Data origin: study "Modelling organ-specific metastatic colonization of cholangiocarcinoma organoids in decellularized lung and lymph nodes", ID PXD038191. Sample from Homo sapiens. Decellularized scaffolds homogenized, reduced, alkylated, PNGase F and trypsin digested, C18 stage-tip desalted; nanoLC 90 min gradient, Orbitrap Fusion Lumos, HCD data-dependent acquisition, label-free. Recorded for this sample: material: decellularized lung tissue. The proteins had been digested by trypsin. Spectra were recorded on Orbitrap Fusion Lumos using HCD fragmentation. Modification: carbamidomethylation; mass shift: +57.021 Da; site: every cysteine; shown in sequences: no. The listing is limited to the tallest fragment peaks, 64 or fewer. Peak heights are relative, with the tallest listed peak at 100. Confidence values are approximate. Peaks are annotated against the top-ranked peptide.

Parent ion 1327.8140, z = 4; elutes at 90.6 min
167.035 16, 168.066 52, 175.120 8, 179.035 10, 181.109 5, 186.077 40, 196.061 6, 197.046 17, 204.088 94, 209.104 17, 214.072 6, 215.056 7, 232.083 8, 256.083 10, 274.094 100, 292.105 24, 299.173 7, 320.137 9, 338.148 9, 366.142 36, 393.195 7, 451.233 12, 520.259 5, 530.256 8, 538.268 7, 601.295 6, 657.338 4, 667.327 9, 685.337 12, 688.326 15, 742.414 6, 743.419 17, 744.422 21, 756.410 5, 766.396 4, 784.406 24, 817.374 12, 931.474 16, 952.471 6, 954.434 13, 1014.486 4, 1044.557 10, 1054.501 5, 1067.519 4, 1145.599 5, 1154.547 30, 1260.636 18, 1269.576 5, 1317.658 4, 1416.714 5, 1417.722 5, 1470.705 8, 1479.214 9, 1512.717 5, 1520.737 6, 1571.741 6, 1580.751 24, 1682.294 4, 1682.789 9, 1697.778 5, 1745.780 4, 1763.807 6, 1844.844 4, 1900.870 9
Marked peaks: y1 +R (175.120); y3 +SM (393.195); y4 +H (530.256); y5 +A (601.295); y6 +S (688.326); y7 +E (817.374); y8 +H (954.434); y9 +L (1067.519); y10 +S (1154.547); y11 +D (1269.576); y16 (1697.778); b2 +HA (209.104); b3 +E (338.148); b4 +L (451.233); b5 +S (538.268); b6 +F (685.337); b7 +V (784.406); b8 +F (931.474); b9 +L (1044.557); b10 +T (1145.599); b11 +D (1260.636); b12 +G (1317.658); b3-H2O (320.137); b5-H2O (520.259); b6-H2O (667.327); b7-H2O (766.396); a2 (181.109); a6 (657.338); a7 (756.410); ox HexNAc-2H2O (168.066); ox HexNAc-H2O (186.077); ox HexNAc (204.088); ox HexHexNAc (366.142); Y0++ (1479.214); Y1++ (1580.751); Y2++ (1682.294); Y2++ iso1 (1682.789)
Top hit: HAELSFVFLTDGVTGNDSLHESAHSMR with an N-glycan of about 2351 Da, composition not settled 0.90